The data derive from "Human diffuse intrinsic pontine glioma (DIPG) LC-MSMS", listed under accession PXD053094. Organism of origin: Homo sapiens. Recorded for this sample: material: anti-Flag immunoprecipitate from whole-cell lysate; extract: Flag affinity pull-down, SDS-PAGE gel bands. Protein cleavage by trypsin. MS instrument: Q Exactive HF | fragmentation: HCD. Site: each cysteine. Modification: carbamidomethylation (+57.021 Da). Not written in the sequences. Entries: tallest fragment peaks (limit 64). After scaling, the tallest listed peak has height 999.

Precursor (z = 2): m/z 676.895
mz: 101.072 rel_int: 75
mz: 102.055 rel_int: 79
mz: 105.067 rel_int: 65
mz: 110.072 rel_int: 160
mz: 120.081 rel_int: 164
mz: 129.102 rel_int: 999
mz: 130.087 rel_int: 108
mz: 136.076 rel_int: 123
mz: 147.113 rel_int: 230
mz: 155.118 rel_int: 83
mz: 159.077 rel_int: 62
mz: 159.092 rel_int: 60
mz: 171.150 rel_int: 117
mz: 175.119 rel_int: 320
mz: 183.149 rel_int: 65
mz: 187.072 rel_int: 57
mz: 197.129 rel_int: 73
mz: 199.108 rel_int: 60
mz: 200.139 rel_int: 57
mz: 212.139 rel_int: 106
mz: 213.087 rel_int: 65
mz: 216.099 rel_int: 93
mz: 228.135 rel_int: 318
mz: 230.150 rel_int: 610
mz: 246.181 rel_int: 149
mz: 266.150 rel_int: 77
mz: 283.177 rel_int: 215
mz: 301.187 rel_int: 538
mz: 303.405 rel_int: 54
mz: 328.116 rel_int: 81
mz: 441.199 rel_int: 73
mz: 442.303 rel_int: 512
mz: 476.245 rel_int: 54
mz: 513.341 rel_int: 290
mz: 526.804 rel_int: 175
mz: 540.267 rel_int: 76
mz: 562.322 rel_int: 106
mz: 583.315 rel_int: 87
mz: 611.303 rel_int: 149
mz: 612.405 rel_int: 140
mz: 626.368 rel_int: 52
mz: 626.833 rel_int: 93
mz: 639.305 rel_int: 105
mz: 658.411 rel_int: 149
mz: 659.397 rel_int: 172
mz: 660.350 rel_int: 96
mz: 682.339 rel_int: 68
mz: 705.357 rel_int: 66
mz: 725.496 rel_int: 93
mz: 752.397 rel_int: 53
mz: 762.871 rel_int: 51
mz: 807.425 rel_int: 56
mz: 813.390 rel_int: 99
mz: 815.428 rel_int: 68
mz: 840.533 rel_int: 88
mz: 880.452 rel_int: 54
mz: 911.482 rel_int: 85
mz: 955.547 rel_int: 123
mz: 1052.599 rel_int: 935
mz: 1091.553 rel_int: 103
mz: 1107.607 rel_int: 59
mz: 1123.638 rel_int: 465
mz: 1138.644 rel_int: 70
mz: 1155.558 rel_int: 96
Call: TKAPDDLVAPVVK
Estimated confidence: 0.99
Modifications: none
Chemical formula: C61H105N15O19
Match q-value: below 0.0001
Order taken from the database: P10-V11
Identified fragments: 129.102: y_1-H2O; 130.087: y_1-NH3; 147.113: y_1; 197.129: int(PV); 200.139: int(KA); 212.139: b_2-H2O; 213.087: int(PD); 230.150: b_2; 246.181: y_2; 283.177: b_3-H2O; 301.187: b_3; 328.116: int(PDD); 441.199: int(PDDL); 442.303: y_4; 513.341: y_5; 526.804: y_10++; 540.267: int(PDDLV); 562.322: y_11++; 611.303: int(PDDLVA); 612.405: y_6; 626.368: y_12++; 725.496: y_7; 911.482: b_9; 955.547: y_9; 1052.599: y_10; 1107.607: b_11; 1123.638: y_11